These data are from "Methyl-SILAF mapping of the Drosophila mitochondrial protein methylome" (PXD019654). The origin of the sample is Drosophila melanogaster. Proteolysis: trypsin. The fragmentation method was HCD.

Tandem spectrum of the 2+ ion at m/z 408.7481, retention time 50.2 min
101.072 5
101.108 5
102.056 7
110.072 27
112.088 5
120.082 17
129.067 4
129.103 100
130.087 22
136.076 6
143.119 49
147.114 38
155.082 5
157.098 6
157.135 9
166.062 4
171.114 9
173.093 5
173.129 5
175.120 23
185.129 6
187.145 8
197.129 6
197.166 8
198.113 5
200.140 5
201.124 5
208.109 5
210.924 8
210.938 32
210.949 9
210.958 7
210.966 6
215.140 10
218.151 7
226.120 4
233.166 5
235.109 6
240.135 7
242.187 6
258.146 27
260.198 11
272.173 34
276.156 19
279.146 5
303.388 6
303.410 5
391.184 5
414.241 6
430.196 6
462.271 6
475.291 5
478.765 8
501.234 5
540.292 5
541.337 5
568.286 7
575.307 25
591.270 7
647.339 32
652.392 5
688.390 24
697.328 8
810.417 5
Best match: KLALDEK
Estimated confidence: probable
Alternatives: -
Calculated mass: 815.4753 Da
Explained intensity: 36%
Bond coverage: 5 of 6
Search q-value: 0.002
From protein: Electron transfer flavoprotein subunit beta (Etfb, Q8MR58)
Residues: 109-115
Protein's organism: Drosophila melanogaster
Observed mass: 815.482 Da
Cleavage: one end was not made by the enzyme
Order taken from the database: A3-L4
Fragment matches: 101.11 = a1; 102.06 = imm E; 129.10 = y1-H2O; 130.09 = y1-NH3; 147.11 = y1; 242.19 = b2; 258.15 = y2-H2O; 276.16 = y2; 391.18 = y3; 541.34 = b5; 575.31 = y5; 688.39 = y6